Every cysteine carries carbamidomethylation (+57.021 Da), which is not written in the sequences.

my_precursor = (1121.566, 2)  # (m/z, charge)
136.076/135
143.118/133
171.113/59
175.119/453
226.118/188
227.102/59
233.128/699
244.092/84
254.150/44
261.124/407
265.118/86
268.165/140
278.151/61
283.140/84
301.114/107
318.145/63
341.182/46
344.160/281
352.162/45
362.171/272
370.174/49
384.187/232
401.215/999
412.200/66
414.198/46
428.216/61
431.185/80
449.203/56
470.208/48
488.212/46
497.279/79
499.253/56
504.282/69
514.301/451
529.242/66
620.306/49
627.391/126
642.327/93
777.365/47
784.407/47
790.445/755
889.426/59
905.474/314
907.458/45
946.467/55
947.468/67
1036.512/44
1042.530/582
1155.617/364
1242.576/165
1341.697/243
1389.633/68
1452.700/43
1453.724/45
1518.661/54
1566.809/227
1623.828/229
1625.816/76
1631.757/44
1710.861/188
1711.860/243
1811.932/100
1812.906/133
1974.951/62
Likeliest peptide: GLPYTSGPQWLHDYILPER
Confidence: 99%
Mods: none; Elemental formula: C105H152N26O29; Share of listed intensity explained: 82%; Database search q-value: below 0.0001; Precursor neutral mass: 2241.117 Da
Annotated peaks: immonium Y = 136.076 | a2 = 143.118 | b2 = 171.113 | y1 = 175.119 | internal PQ = 226.118 | internal PE = 227.102 | internal PY-28 = 233.128 | internal PY = 261.124 | internal YT = 265.118 | b3 = 268.165 | internal GPQ = 283.140 | internal PYT-18 = 344.160 | internal PYT = 362.171 | internal SGPQ = 370.174 | y3-17 = 384.187 | y3 = 401.215 | internal PQW = 412.200 | internal PYTS = 449.203 | y4-17 = 497.279 | y4 = 514.301 | internal LHDY = 529.242 | y5 = 627.391 | internal PQWLHD = 777.365 | y6 = 790.445 | y7 = 905.474 | y17^2+ = 1036.512 | y8 = 1042.530 | y9 = 1155.617 | y10 = 1341.697 | b13 = 1452.700 | y12 = 1566.809 | y13 = 1623.828 | y14 = 1710.861 | y14 isotope = 1711.860 | y15 = 1811.932 | y16 = 1974.951

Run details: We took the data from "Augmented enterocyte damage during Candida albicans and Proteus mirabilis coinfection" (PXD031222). Organisms in this study: Candida albicans and Proteus mirabilis HI4320. Experimental condition: strain: HI4320; medium: KBM cell culture medium; treatment: none (unconditioned medium); time: 5 h. The digestion used trypsin. Recorded on Q Exactive HF.